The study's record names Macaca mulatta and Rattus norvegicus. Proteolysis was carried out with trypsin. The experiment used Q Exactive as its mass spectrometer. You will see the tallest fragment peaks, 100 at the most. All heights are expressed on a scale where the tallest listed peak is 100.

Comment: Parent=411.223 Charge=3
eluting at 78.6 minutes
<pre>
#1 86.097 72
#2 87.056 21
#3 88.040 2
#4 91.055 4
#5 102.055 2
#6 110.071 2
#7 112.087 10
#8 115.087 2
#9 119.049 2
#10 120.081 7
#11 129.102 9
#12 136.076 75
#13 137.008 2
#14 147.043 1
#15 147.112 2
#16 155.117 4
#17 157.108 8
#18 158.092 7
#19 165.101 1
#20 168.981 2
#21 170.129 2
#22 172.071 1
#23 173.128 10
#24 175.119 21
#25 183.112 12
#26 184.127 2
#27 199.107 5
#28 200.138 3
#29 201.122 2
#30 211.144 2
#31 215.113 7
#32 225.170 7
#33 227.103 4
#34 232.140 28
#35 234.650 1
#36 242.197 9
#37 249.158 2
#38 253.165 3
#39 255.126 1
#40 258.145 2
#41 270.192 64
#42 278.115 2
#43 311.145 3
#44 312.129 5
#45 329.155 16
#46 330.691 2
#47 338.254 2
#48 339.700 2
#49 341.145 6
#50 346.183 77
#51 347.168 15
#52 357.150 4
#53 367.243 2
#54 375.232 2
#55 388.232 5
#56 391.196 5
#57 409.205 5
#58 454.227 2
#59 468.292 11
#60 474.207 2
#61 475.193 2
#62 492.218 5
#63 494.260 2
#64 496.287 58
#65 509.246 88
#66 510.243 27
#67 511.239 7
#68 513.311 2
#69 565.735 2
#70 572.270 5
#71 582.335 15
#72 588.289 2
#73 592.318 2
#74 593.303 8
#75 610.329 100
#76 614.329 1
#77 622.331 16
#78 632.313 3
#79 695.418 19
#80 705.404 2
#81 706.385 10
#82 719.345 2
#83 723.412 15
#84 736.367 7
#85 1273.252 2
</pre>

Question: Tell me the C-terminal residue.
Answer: R (arginine).

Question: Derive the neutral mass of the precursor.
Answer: The m/z less the proton mass (1.00728), all multiplied by 3, is 1230.647 Da.

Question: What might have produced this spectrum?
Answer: RLPENLYNGR (near certain, 99%)

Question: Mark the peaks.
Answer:
immonium L/I	86.097
immonium N	87.056
immonium E	102.055
immonium R-NH3	112.087
immonium Y	136.076
y1-H2O	157.108
y1-NH3	158.092
int NG	172.071
y1	175.119
b3++	184.127
int PE-CO	199.107
int LP	211.144
y2-NH3	215.113
int PE	227.103
y2	232.140
a2	242.197
b2-NH3	253.165
y4++	255.126
b2	270.192
int YN	278.115
y3-NH3	329.155
int PEN	341.145
y3	346.183
b3	367.243
int NLY	391.196
int LPEN	454.227
a4	468.292
y4-NH3	492.218
b4	496.287
y4	509.246
a5	582.335
b5-H2O	592.318
b5-NH3	593.303
b5	610.329
y5	622.331
a6	695.418
b6-H2O	705.404
b6-NH3	706.385
y6-NH3	719.345
b6	723.412
y6	736.367